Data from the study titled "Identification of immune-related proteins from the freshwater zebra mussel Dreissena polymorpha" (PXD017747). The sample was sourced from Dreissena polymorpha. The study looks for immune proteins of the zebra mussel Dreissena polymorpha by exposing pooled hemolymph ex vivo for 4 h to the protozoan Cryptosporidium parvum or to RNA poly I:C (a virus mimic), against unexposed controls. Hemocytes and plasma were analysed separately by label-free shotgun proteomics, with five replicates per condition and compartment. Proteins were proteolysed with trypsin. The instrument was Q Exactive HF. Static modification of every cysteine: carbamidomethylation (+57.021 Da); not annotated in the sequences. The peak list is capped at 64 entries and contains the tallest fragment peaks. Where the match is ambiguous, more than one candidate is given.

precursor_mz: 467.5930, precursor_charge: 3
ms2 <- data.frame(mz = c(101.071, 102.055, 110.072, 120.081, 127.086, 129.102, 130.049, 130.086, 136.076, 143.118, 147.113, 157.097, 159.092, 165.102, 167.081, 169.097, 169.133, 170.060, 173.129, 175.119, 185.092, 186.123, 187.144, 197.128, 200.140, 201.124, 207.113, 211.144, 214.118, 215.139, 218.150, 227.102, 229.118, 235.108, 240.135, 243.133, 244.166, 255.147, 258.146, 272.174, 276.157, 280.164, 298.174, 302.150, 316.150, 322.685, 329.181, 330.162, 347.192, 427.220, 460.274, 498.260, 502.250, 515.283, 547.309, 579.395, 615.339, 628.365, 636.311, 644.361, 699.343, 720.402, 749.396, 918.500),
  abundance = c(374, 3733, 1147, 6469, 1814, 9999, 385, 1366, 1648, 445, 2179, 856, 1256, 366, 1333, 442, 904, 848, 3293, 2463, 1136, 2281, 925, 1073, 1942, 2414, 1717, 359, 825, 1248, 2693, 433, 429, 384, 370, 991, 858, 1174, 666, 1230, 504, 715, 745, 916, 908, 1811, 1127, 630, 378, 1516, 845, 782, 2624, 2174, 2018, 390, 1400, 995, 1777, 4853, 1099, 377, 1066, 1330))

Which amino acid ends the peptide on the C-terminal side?
Lysine, i.e. K.

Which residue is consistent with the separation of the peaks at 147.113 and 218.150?
The spacing of 71.037 matches alanine (A), whose residue mass is 71.037.

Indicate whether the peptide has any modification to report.
No, nothing to report.

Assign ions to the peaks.
147.113 y1+, 218.150 y2+, 347.192 y3+, 460.274 y4+, 547.309 y5+, 644.361 y6+, 322.685 y6++, 200.140 b2+, 515.283 b5+, 258.146 b5++, 628.365 b6+, 129.102 y1-H2O+, 130.086 y1-NH3+, 201.124 y2-NH3+, 329.181 y3-H2O+, 330.162 y3-NH3+, 498.260 b5-NH3+, 280.164 int. PSL-H2O, 298.174 int. PSL, 316.150 int. SID, 427.220 int. LEPS, 102.055 immonium E

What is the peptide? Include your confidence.
AKSIDLEPSLEAK
Probability correct: 0.99

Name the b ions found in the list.
b2, b5 and b6.